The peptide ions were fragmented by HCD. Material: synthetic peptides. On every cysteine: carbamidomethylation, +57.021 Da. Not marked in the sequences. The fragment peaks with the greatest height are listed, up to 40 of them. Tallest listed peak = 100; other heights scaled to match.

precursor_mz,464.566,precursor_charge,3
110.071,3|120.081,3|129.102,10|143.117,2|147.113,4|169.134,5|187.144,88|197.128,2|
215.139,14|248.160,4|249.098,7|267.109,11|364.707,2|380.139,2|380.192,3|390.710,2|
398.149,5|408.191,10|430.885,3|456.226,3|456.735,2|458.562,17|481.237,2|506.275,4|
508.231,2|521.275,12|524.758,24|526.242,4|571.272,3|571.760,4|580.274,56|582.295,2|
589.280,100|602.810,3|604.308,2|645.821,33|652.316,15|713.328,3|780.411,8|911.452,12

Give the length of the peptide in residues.
Residues: 11.

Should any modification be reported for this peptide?
No, none to report.

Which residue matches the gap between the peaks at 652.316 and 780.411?
The residue matching the gap of 128.095 is lysine (K), residue mass 128.095.

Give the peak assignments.
y(1) = 147.113; y(2) = 248.160; y(3) = 408.191; y(4) = 521.275; y(5) = 652.316; y(6) = 780.411; y(6)++ = 390.710; y(7) = 911.452; y(7)++ = 456.226; y(8)++ = 524.758; y(9)++ = 589.280; y(10)++ = 645.821; y(10)+++ = 430.885; b(2) = 215.139; b(4) = 481.237; y(1)-H2O = 129.102; y(9)-H2O++ = 580.274; b(2)-H2O = 197.128; a(2) = 187.144; precursor-H2O+++ = 458.562; int. EH-H2O = 249.098; int. EH = 267.109; int. EHM-H2O = 380.139; int. IEH = 380.192; int. EHM = 398.149; int. EHMK = 526.242; imm(H) = 110.071

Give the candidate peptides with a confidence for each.
TIEHMKMICTK
Chance of being right: 99%